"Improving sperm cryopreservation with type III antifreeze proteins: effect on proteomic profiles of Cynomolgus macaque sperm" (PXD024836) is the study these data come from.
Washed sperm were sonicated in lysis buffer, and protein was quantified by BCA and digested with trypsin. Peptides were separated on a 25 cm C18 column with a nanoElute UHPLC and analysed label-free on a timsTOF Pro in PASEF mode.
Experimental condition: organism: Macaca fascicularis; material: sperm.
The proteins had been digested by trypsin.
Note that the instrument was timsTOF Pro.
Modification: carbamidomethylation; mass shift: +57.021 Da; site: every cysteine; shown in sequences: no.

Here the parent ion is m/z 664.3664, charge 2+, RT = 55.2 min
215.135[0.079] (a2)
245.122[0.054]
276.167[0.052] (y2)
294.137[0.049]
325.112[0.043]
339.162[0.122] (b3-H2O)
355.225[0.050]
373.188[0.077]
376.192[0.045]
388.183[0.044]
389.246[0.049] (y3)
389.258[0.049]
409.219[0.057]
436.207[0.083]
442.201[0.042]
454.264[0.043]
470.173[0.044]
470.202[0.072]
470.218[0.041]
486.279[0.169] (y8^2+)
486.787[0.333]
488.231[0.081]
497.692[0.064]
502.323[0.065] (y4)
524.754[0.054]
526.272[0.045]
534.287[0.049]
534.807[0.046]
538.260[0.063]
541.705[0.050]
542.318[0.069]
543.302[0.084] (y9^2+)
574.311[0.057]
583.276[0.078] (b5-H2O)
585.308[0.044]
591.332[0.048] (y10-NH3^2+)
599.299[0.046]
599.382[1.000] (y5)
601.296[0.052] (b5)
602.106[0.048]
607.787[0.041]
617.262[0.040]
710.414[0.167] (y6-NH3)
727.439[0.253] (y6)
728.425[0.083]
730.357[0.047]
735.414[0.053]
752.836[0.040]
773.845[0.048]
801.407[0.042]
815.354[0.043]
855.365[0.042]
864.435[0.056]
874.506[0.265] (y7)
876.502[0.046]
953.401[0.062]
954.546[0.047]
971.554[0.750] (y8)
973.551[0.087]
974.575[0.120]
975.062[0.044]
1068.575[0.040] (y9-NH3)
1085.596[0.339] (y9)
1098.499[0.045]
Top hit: EINPFQPLITR 99%
Modifications: none; Chemical formula: C61H98N16O17; Mass error: -8.5 ppm; Matched intensity: 56%; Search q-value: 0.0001